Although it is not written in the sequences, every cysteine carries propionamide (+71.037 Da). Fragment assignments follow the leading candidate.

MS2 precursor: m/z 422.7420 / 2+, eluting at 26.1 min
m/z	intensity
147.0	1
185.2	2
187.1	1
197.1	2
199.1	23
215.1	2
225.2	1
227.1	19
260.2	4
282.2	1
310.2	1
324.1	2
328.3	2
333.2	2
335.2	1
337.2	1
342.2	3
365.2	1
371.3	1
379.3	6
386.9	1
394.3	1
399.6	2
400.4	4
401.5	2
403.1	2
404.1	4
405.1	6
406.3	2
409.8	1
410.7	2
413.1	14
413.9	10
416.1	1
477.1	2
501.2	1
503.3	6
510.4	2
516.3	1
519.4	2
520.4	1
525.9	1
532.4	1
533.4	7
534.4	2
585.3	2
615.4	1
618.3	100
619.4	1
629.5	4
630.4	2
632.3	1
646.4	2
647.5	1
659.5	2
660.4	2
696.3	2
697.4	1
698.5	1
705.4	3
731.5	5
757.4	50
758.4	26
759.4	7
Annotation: y2 +LK (260.2); y5 +GGE (503.3); y6 +D (618.3); y7 +I (731.5); b2 +LI (227.1); b3 +D (342.2); b6 +GGE (585.3); a2 (199.1); y6 isotope (619.4)
Possible identities:
#1 LIDGGELK | near certain
Bond coverage: 4 of 7 | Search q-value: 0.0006 | Observed mass: 843.469 Da | Residues whose order the peaks leave open: G4-E6, L7-K8

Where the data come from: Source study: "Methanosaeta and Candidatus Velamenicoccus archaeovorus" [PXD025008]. Recorded for this sample: run type: fraction series; organism: Methanosaeta and Candidatus Velamenicoccus archaeovorus (enrichment culture); material: cells; medium: methanogenic medium with limonene as carbon source; extract: 10 000 S pellet (10kS cells); fraction: gel slice 02. Protein cleavage by trypsin. Run on LTQ Orbitrap Velos, fragmented with CID. Expect fragment mass errors of up to 0.5 m/z.